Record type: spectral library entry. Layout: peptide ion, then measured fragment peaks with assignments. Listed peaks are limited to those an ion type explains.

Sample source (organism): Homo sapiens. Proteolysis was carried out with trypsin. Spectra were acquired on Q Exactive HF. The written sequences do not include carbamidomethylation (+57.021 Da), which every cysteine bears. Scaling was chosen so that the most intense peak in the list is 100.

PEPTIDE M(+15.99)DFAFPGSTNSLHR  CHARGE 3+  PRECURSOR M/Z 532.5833
• Peak: 110.072 / 38 = imm. H
• Peak: 120.081 / 100 = imm. F
• Peak: 158.093 / 10 = y1-NH3
• Peak: 175.120 / 58 = y1
• Peak: 199.072 / 7 = b2-CH4SO
• Peak: 263.070 / 13 = b2
• Peak: 312.178 / 8 = y2
• Peak: 334.143 / 5 = int(DFA)
• Peak: 346.140 / 6 = b3-CH4SO
• Peak: 410.140 / 15 = b3
• Peak: 476.245 / 6 = y9-NH3²⁺
• Peak: 481.179 / 6 = b4
• Peak: 484.752 / 32 = y9²⁺
• Peak: 512.299 / 10 = y4
• Peak: 564.249 / 5 = b5-CH4SO
• Peak: 626.342 / 15 = y5
• Peak: 709.374 / 5 = y6-H2O
• Peak: 727.387 / 9 = y6
• Peak: 814.421 / 10 = y7
• Peak: 871.444 / 21 = y8
• Peak: 968.503 / 21 = y9
Assignment confidence: secure, 99%

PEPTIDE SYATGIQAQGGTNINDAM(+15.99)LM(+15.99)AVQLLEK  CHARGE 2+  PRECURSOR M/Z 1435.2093
• Peak: 129.103 / 24 = y1-H2O
• Peak: 136.077 / 22 = imm. Y
• Peak: 147.113 / 29 = y1
• Peak: 251.103 / 34 = b2
• Peak: 276.159 / 54 = y2
• Peak: 389.241 / 50 = y3
• Peak: 423.196 / 24 = b4
• Peak: 462.202 / 79 = b5-H2O
• Peak: 480.210 / 61 = b5
• Peak: 502.327 / 72 = y4
• Peak: 575.286 / 57 = b6-H2O
• Peak: 593.295 / 61 = b6
• Peak: 613.365 / 25 = y5-NH3
• Peak: 630.389 / 100 = y5
• Peak: 703.352 / 39 = b7-H2O
• Peak: 721.356 / 31 = b7
• Peak: 729.448 / 61 = y6
• Peak: 774.382 / 32 = b8-H2O
• Peak: 792.393 / 51 = b8
• Peak: 800.502 / 67 = y7
• Peak: 947.534 / 32 = y8
• Peak: 1060.609 / 45 = y9
• Peak: 1278.668 / 50 = y11
• Peak: 1393.694 / 39 = y12
• Peak: 1426.697 / 40 = p-NH3²⁺
• Peak: 1443.752 / 52 = y13-CH4SO
• Peak: 1507.752 / 55 = y13
• Peak: 1949.950 / 76 = y18
Assignment confidence: secure, 99%

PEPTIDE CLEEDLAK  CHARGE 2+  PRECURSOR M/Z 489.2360
• Peak: 129.103 / 98 = y1-H2O
• Peak: 130.087 / 28 = y1-NH3
• Peak: 133.044 / 34 = a1
• Peak: 147.114 / 50 = y1
• Peak: 200.142 / 7 = y2-H2O
• Peak: 201.125 / 18 = y2-NH3
• Peak: 218.151 / 26 = y2
• Peak: 246.128 / 100 = a2
• Peak: 274.126 / 8 = b2
• Peak: 331.235 / 14 = y3
• Peak: 356.111 / 14 = int(EED-H2O)
• Peak: 374.121 / 13 = int(EED)
• Peak: 403.167 / 8 = b3
• Peak: 446.263 / 10 = y4
• Peak: 487.208 / 7 = int(LEED)
• Peak: 575.312 / 13 = y5
• Peak: 686.338 / 13 = y6-H2O
• Peak: 704.352 / 43 = y6
• Peak: 817.440 / 12 = y7
Assignment confidence: secure, 99%

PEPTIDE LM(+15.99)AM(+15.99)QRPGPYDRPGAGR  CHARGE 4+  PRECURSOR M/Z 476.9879
• Peak: 112.087 / 16 = imm. R-NH3
• Peak: 136.076 / 25 = imm. Y
• Peak: 158.093 / 7 = y1-NH3
• Peak: 175.120 / 48 = y1
• Peak: 197.130 / 33 = b2-CH4SO
• Peak: 229.131 / 10 = y5²⁺
• Peak: 261.128 / 15 = b2
• Peak: 307.182 / 45 = y6²⁺
• Peak: 457.254 / 38 = y5
• Peak: 460.990 / 16 = p-CH4SO⁴⁺
• Peak: 494.757 / 13 = y9²⁺
• Peak: 523.264 / 8 = y10²⁺
• Peak: 525.262 / 19 = y14³⁺
• Peak: 548.942 / 100 = y15³⁺
• Peak: 563.283 / 10 = y11-NH3²⁺
• Peak: 571.792 / 68 = y11²⁺
• Peak: 597.954 / 43 = y16³⁺
• Peak: 705.361 / 17 = y13-NH3²⁺
• Peak: 711.362 / 7 = y7-NH3
Assignment confidence: secure, 99%

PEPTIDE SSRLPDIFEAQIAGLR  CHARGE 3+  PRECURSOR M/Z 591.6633
• Peak: 120.082 / 100 = imm. F
• Peak: 129.067 / 3 = int(AG)
• Peak: 143.119 / 4 = int(GL-CO)
• Peak: 158.094 / 6 = y1-NH3
• Peak: 171.114 / 12 = int(GL)
• Peak: 175.120 / 24 = y1
• Peak: 183.078 / 5 = int(EA-H2O)
• Peak: 200.104 / 12 = int(AQ)
• Peak: 201.089 / 3 = int(EA)
• Peak: 213.088 / 7 = int(PD)
• Peak: 242.152 / 5 = int(QI)
• Peak: 249.125 / 7 = int(FE-CO)
• Peak: 261.162 / 4 = int(IF)
• Peak: 271.178 / 3 = y2-NH3
• Peak: 277.120 / 14 = int(FE)
• Peak: 288.207 / 3 = y2
• Peak: 313.188 / 3 = int(AQI)
• Peak: 326.173 / 3 = int(LPD)
• Peak: 328.201 / 3 = y3-NH3
• Peak: 328.674 / 5 = b6²⁺
• Peak: 331.174 / 4 = b3
• Peak: 345.227 / 21 = y3
• Peak: 385.213 / 5 = b7²⁺
• Peak: 399.238 / 6 = y4-NH3
• Peak: 416.265 / 56 = y4
• Peak: 444.259 / 5 = b4
• Peak: 458.751 / 5 = b8²⁺
• Peak: 523.274 / 6 = b9²⁺
• Peak: 529.349 / 44 = y5
• Peak: 558.794 / 3 = b10²⁺
• Peak: 638.328 / 3 = b6-H2O
• Peak: 640.382 / 11 = y6-NH3
• Peak: 656.341 / 79 = b6
• Peak: 711.418 / 6 = y7-NH3
• Peak: 728.447 / 44 = y7
• Peak: 734.390 / 3 = b14-H2O²⁺
• Peak: 769.426 / 58 = b7
• Peak: 839.481 / 7 = y8-H2O
• Peak: 840.467 / 7 = y8-NH3
• Peak: 857.489 / 30 = y8
• Peak: 888.502 / 8 = a8
• Peak: 916.494 / 23 = b8
• Peak: 1004.554 / 8 = y9
• Peak: 1017.543 / 6 = a9
• Peak: 1045.537 / 20 = b9
• Peak: 1088.576 / 3 = a10
• Peak: 1116.576 / 9 = b10
• Peak: 1244.633 / 10 = b11
Assignment confidence: secure, 99%